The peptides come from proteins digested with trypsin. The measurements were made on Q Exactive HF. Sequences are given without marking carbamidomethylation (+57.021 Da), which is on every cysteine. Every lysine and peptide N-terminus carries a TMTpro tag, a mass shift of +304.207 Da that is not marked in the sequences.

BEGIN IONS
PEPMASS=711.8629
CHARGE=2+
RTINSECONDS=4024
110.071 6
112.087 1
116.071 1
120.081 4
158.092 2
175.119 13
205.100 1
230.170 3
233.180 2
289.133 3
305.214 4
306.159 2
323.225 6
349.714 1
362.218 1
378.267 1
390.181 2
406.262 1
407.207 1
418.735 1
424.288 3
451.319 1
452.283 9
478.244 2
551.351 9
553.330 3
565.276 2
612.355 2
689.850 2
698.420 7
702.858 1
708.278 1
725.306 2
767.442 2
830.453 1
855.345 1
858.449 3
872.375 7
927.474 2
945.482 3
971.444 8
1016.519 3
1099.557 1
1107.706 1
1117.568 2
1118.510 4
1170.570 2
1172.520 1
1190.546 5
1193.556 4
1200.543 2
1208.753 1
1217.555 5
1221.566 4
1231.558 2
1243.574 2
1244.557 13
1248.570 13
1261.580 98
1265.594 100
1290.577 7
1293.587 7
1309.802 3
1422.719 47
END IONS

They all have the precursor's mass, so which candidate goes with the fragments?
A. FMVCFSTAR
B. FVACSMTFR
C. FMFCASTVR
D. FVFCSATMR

D. Match counts for b and y ions: 3 for A, 5 for B, 3 for C and 15 for D.

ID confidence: 99%
Explained peaks: 112.087 (R-NH3 immonium); 120.081 (F immonium); 158.092 (y1-NH3+); 175.119 (y1+); 289.133 (y2-NH3+); 305.214 (cleaved tag); 306.159 (y2+); 390.181 (y3-NH3+); 407.207 (y3+); 424.288 (a1+); 452.283 (b1+); 478.244 (y4+); 551.351 (b2+); 565.276 (y5+); 698.420 (b3+); 702.858 (precursor-H2O++); 708.278 (y6-NH3+); 725.306 (y6+); 830.453 (a4+); 855.345 (y7-NH3+); 858.449 (b4+); 872.375 (y7+); 927.474 (b5-H2O+); 945.482 (b5+); 971.444 (y8+); 1016.519 (b6+); 1099.557 (b7-H2O+); 1117.568 (b7+); 1422.719 (precursor+)